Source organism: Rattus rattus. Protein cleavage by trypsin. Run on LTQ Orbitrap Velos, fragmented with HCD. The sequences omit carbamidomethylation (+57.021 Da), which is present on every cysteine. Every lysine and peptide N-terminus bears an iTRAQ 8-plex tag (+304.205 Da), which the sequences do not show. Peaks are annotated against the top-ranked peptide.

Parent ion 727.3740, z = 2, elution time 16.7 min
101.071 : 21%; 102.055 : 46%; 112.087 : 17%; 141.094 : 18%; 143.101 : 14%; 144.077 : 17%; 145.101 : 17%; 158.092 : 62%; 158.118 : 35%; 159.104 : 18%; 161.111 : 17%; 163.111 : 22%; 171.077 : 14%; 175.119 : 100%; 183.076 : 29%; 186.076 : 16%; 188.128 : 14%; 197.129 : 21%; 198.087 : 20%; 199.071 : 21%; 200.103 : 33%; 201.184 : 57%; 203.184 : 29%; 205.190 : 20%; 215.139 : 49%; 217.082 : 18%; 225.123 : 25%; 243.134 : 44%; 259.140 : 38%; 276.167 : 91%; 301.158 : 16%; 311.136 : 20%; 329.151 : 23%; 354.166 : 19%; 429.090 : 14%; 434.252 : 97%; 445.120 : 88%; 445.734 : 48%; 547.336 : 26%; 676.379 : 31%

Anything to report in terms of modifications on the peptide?
Nope.

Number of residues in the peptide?
The peptide is 10 residues long.

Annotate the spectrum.
  101.071 imm. Q
  102.055 imm. E
  112.087 imm. R-NH3
  158.092 y1-NH3
  175.119 y1
  259.140 y2-NH3
  276.167 y2
  354.166 y6++
  434.252 b1
  547.336 b2
  676.379 b3

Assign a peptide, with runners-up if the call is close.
{"ELEAQSSETR": "99%"}

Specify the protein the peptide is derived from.
Myb-binding protein 1A (Mybbp1a, O35821, Rattus norvegicus), residues 580 to 589.

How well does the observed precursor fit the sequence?
Against the calculated m/z of 727.3754, the error is -2.0 ppm.

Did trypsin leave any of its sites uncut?
None.